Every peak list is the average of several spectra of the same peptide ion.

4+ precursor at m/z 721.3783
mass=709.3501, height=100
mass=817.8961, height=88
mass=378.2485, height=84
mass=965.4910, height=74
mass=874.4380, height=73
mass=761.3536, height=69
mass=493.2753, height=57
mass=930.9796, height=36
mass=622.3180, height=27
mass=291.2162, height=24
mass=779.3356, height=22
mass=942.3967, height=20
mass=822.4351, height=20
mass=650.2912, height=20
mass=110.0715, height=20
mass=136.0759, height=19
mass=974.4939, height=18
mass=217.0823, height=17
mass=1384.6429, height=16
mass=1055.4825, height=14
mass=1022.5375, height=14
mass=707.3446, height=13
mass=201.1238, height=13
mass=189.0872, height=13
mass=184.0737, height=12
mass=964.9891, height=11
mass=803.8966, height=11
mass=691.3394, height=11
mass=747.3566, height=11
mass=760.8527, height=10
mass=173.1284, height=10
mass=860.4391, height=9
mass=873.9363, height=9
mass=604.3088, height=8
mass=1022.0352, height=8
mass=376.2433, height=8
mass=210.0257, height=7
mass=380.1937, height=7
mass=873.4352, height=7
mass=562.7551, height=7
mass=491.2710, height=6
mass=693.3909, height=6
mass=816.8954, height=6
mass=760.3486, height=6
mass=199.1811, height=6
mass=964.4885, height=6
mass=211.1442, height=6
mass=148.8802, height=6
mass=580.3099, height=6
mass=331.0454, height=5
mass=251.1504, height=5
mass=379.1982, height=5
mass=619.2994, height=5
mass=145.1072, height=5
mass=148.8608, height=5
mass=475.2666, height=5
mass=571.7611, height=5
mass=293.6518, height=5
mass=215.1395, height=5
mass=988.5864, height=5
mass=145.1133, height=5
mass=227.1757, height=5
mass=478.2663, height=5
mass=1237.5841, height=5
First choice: [iTRAQ4plex]-EFNDEYISIEHLLLSIISEDSK[iTRAQ4plex] (prob. 99%)
Mods: an iTRAQ 4-plex tag on the N-terminus and an iTRAQ 4-plex tag on K22
Cleavages seen: 16 of 21
Interpreted peaks:
110.07  H immonium
136.08  Y immonium
145.11  cleaved tag
173.13  int. IS-CO
189.09  int. SE-CO
199.18  int. LL-CO
201.12  int. IS
217.08  int. SE
227.18  int. LL
251.15  int. HL
291.22  y1
378.25  y2
380.19  int. IEH
475.27  y3-H2O
493.28  y3
604.31  y4-H2O
622.32  y4
650.29  b4
691.34  y5-H2O
709.35  y5
761.35  b11^2
779.34  b5
817.90  b12^2
822.44  y6
874.44  b13^2
930.98  b14^2
942.40  b6
965.49  b15-H2O^2
974.49  b15^2
1022.04  b16-H2O^2
1022.54  b16-H2O^2 M+1
1055.48  b7
1237.58  b9-H2O
1384.64  b10

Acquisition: Organism: Plasmodium falciparum. Frag. method: HCD.